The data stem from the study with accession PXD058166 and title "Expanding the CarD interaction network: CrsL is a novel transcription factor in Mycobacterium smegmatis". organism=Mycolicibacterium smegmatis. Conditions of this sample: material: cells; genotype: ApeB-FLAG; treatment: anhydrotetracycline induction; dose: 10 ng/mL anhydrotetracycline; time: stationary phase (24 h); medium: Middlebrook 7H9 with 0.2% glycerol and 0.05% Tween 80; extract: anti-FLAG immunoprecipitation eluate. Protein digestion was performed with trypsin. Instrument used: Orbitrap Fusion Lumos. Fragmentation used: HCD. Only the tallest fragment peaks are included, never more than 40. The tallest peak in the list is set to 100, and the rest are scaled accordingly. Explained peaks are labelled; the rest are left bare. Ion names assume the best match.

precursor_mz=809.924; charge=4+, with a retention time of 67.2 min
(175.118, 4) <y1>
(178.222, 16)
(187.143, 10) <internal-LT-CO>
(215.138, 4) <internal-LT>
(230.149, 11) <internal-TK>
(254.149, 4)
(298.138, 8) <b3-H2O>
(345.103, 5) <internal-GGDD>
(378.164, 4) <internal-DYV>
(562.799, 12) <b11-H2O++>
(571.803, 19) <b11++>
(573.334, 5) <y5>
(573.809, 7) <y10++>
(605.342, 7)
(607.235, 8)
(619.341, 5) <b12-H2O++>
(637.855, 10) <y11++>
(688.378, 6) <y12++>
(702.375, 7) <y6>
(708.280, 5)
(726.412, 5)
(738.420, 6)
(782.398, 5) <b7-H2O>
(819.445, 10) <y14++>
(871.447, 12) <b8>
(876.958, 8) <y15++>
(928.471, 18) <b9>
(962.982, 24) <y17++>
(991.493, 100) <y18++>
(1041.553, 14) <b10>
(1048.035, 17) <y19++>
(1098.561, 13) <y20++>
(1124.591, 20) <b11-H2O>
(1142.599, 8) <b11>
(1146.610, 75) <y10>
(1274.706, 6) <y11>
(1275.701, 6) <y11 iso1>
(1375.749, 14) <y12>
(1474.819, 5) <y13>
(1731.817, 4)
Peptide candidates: {"DSLQDKIAGLTLGGDDYVTKPFSLEEVVAR": "99%"}
Chemical formula: C143H230N36O49; Theoretical neutral mass: 3235.6612 Da; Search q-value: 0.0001; From protein: DNA-binding response regulator PhoP (phoP, A0R4L1); Species: Mycolicibacterium smegmatis; Observed mass: 3235.667 Da